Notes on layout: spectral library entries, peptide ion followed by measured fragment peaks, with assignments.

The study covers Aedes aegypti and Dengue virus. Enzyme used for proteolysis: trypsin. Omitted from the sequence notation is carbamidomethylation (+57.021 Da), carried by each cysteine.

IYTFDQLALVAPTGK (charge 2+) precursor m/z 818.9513
1360.75, 16 [y13+]
1259.69, 11 [y12+]
1112.63, 19 [y11+]
997.60, 11 [y10+]
980.58, 5 [y10-NH3+]
934.47, 6 [b8-H2O+]
869.54, 18 [y9+]
815.48, 3
789.41, 3
771.41, 4
768.35, 4 [b6+]
756.46, 40 [y8+]
750.34, 5 [b6-H2O+]
702.39, 4
688.37, 4
685.42, 23 [y7+]
676.32, 4
669.39, 4
658.32, 5
640.36, 3
605.29, 4
587.28, 4
572.34, 24 [y6+]
570.32, 3
541.30, 5
527.21, 4 [internal-YTFD]
492.21, 4 [internal-TFDQ]
479.26, 3
473.27, 65 [y5+]
455.26, 8 [y5-H2O+]
428.21, 7 [internal-DQLA]
402.23, 100 [y4+]
391.16, 7 [internal-FDQ]
384.22, 13 [y4-H2O+]
378.20, 13 [b3+]
364.15, 8 [internal-TFD]
360.19, 13 [b3-H2O+]
357.18, 6 [internal-DQL]
355.23, 3 [internal-ALVA]
346.14, 3 [internal-TFD-H2O]
334.18, 3
315.17, 4
313.19, 3 [internal-QLA]
305.18, 10 [y3+]
284.20, 4 [internal-ALV]
277.15, 33 [b2+]
274.14, 3
265.12, 10 [internal-YT]
263.10, 3 [internal-FD]
249.16, 61 [a2+]
249.12, 8 [internal-TF]
247.11, 5 [internal-YT-H2O]
244.09, 5 [internal-DQ]
242.15, 3 [internal-QL]
237.12, 4 [internal-YT-CO]
221.13, 18 [internal-TF-CO]
204.13, 17 [y2+]
199.11, 3 [internal-PT]
186.12, 3 [y2-H2O+]
169.10, 3 [internal-AP]
147.11, 5 [y1+]
136.08, 50 [Imm-Y]
129.10, 8 [y1-H2O+]
120.08, 10 [Imm-F]
Match confidence: near certain, 99%

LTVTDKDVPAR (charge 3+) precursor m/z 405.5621
901.47, 18 [y8+]
800.42, 12 [y7+]
685.39, 13 [y6+]
660.32, 3
599.38, 3
559.27, 6
557.30, 28 [y5+]
551.30, 7 [y10++]
500.77, 6 [y9++]
460.20, 5 [internal-TDKD]
451.24, 15 [y8++]
442.28, 30 [y4+]
425.26, 3
400.71, 6 [y7++]
376.19, 4
361.25, 8
343.21, 40 [y3+]
341.18, 4
334.69, 3 [y6-NH3++]
326.18, 6 [y3-NH3+]
290.14, 3
288.20, 10
258.14, 4
251.17, 4
248.16, 8
246.16, 4 [y2+]
244.13, 6 [internal-DK]
240.13, 3
226.12, 9
215.14, 12 [b2+]
201.12, 17 [internal-TV]
197.13, 5 [b2-H2O+]
187.14, 19 [a2+]
187.11, 3
187.07, 4
185.09, 3
183.11, 5 [internal-TV-H2O]
175.12, 28 [y1+]
173.13, 37 [internal-TV-CO]
172.11, 4 [y3++]
169.13, 5
159.08, 4
158.09, 4 [y1-NH3+]
157.10, 3
155.12, 4
152.11, 5
147.11, 17
142.12, 13
141.07, 6
136.08, 7
130.09, 9
129.10, 54
129.07, 3
128.11, 4
125.11, 4
120.08, 11
116.07, 3
115.09, 4
110.07, 13
102.05, 6
101.07, 6
86.10, 100 [Imm-L/I]
84.08, 33 [Imm-K-NH3]
84.04, 12
Match confidence: near certain, 99%

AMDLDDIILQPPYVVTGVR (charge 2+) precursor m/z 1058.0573
1341.79, 15 [y12+]
1228.70, 22 [y11+]
1193.66, 1
1115.61, 18 [y10+]
1099.62, 2
1098.59, 5 [y10-NH3+]
1097.60, 4 [y10-H2O+]
988.76, 2
987.56, 100 [y9+]
970.53, 7 [y9-NH3+]
890.50, 2 [y8+]
887.42, 4 [b8+]
852.92, 1
774.33, 10 [b7+]
771.33, 1
756.36, 4
746.34, 2 [a7+]
729.31, 2
685.34, 1
672.34, 1
661.25, 9 [b6+]
643.30, 4
590.21, 4
572.27, 3
546.22, 4 [b5+]
544.27, 1
530.21, 1
459.17, 4 [internal-DLDD]
457.23, 5 [internal-LDDI]
432.26, 2 [y4+]
431.20, 4 [b4+]
429.24, 1
415.18, 3
386.17, 1
366.14, 1
344.14, 8 [internal-DLD]
318.11, 7 [b3+]
274.09, 2
229.12, 5 [internal-DL]
204.09, 2
201.12, 3 [internal-VT]
186.08, 1
183.15, 2
175.12, 4 [y1+]
175.09, 1 [a2+]
168.06, 2
Match confidence: near certain, 99%

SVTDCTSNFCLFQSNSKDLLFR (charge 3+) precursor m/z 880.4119
1775.89, 9
1627.82, 26 [y13+]
1467.79, 38 [y12+]
1354.71, 72 [y11+]
1337.68, 11 [y11-NH3+]
1227.07, 21 [y20++]
1218.56, 8
1207.64, 57 [y10+]
1190.62, 22 [y10-NH3+]
1176.54, 16 [y19++]
1135.58, 9
1119.03, 21 [y18++]
1110.51, 8 [y18-NH3++]
1079.59, 82 [y9+]
1062.56, 9 [y9-NH3+]
1044.54, 9
1039.01, 32 [y17++]
1030.50, 8 [y17-NH3++]
992.56, 24 [y8+]
988.49, 45 [y16++]
979.48, 8 [y16-H2O++]
945.47, 19 [y15++ isotope]
944.97, 15 [y15++]
935.45, 15
907.46, 12
887.95, 27 [y14++]
878.51, 21 [y7+]
814.42, 31 [y13++]
791.48, 13 [y6+]
734.90, 13 [y12++ isotope]
734.40, 13 [y12++]
701.35, 18
677.86, 20 [y11++]
663.38, 40 [y5+]
610.23, 8
595.81, 10 [y10-NH3++]
554.28, 9
548.35, 52 [y4+]
540.29, 9 [y9++]
509.18, 9 [internal-SNFC]
435.27, 23 [y3+]
403.18, 8 [b4+]
387.15, 11
377.11, 21 [internal-TDC]
341.14, 10
340.19, 16
337.18, 8
322.19, 24 [y2+]
308.11, 9 [internal-FC]
288.15, 19 [b3+]
286.10, 16
276.07, 11 [internal-DC]
270.14, 8 [b3-H2O+]
263.65, 11
262.09, 9 [internal-CT]
244.17, 28
227.10, 20
226.12, 10
217.08, 24 [internal-TD]
202.08, 10 [internal-SN]
201.12, 15 [internal-VT]
199.11, 11
189.09, 15 [internal-TS]
187.11, 100 [b2+]
Match confidence: near certain, 99%

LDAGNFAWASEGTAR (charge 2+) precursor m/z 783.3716
1337.62, 3 [y13+]
1266.58, 9 [y12+]
1209.56, 5 [y11+]
1195.62, 9
1096.55, 100
1095.52, 19 [y10+]
1079.53, 3
1078.53, 2
999.51, 5
948.45, 43 [y9+]
877.41, 46 [y8+]
862.44, 17
821.39, 3
763.38, 20
691.33, 31 [y7+]
673.32, 2 [y7-H2O+]
620.30, 17 [y6+]
618.29, 2 [b6+]
603.27, 2 [y6-NH3+]
601.26, 2 [b6-NH3+]
575.31, 2
573.26, 6
559.22, 2
548.78, 17
533.27, 3 [y5+]
505.20, 3
500.25, 7
470.29, 2
454.19, 9 [b5-NH3+]
452.28, 2
444.19, 3
442.30, 2
426.20, 3
404.22, 9 [y4+]
390.18, 3 [internal-AGNF]
373.15, 3
371.23, 26
358.13, 2 [internal-DAGN]
353.22, 6
345.15, 3 [internal-WAS]
343.23, 10
334.19, 3
326.21, 2
319.14, 2 [internal-GNF]
300.15, 2 [b3+]
284.19, 3
281.11, 4
276.17, 8
258.14, 52
243.11, 5 [internal-AGN]
235.12, 18
229.12, 9 [b2+]
207.12, 2
201.12, 4 [a2+]
187.11, 11
185.13, 6
183.11, 3
175.12, 7 [y1+]
166.06, 3
159.11, 5
157.13, 3
129.10, 2
120.08, 3 [Imm-F]
110.07, 3
Match confidence: near certain, 99%